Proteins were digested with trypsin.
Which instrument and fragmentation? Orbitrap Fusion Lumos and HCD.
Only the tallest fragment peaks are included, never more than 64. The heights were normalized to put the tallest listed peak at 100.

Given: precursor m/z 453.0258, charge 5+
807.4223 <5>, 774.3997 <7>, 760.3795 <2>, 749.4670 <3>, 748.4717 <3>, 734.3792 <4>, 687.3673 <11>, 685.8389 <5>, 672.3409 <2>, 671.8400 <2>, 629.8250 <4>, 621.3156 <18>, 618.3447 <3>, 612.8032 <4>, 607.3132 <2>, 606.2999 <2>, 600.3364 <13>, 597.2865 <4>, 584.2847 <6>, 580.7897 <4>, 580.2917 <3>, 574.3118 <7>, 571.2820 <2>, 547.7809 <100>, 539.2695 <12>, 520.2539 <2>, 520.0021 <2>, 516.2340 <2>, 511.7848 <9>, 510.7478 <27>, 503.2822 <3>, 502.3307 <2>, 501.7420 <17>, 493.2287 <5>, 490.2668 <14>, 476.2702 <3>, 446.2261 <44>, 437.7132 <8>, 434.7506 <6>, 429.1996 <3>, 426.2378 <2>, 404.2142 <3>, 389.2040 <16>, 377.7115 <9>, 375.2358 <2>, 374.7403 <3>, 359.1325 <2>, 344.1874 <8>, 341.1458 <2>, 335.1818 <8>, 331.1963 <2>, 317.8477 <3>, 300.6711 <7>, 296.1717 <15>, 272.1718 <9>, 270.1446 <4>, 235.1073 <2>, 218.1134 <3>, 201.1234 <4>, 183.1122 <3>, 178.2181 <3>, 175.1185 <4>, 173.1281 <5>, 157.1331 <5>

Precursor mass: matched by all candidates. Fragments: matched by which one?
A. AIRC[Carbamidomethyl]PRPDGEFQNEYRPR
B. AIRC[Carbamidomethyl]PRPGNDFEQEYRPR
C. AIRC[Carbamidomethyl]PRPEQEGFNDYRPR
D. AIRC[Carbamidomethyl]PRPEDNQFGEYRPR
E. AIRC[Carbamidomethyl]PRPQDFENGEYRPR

The answer is E.

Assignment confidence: almost certain, 99%
Peak assignments:
157.1331  a2
175.1185  y1
272.1718  y2
296.1717  y4++
341.1458  int PQD
377.7115  b6++
389.2040  y6++
426.2378  b7++
437.7132  y7-NH3++
446.2261  y7++
490.2668  b8++
501.7420  y8-H2O++
510.7478  y8++
539.2695  b9-NH3++
547.7809  b9++
574.3118  y4-NH3
584.2847  y9++
612.8032  b10-NH3++
621.3156  b10++
685.8389  b11++
760.3795  y6-NH3